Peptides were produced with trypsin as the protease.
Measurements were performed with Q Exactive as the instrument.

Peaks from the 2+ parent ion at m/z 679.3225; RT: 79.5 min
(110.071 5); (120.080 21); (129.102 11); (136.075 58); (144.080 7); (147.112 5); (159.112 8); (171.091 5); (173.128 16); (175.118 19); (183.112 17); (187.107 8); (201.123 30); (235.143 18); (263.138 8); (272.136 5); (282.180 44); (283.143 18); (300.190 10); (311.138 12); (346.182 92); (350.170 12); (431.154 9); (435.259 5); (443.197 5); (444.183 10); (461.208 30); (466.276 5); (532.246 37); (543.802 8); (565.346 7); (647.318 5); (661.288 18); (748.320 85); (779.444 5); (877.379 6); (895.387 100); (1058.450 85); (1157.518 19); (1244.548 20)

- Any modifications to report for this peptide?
  Yes, modified as follows: deamidation on N9.

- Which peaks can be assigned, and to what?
  y1 (175.118) | y3 (346.182) | y4 (461.208) | y5 (532.246) | y6 (661.288) | y7 (748.320) | y8 (895.387) | y9 (1058.450) | y10 (1157.518) | y11 (1244.548) | b2 (201.123) | b3 (300.190) | y2-NH3 (272.136) | y4-H2O (443.197) | y4-NH3 (444.183) | y8-H2O (877.379) | b2-H2O (183.112) | b3-H2O (282.180) | a2 (173.128) | internal-SV-CO (159.112) | internal-SV (187.107) | internal-VY-CO (235.143) | internal-VY (263.138) | internal-YF-CO (283.143) | internal-YF (311.138) | internal-SVY (350.170) | immonium F (120.080) | immonium Y (136.075)

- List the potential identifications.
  {"ISVYFSEAN(+0.98)GNR": 0.98}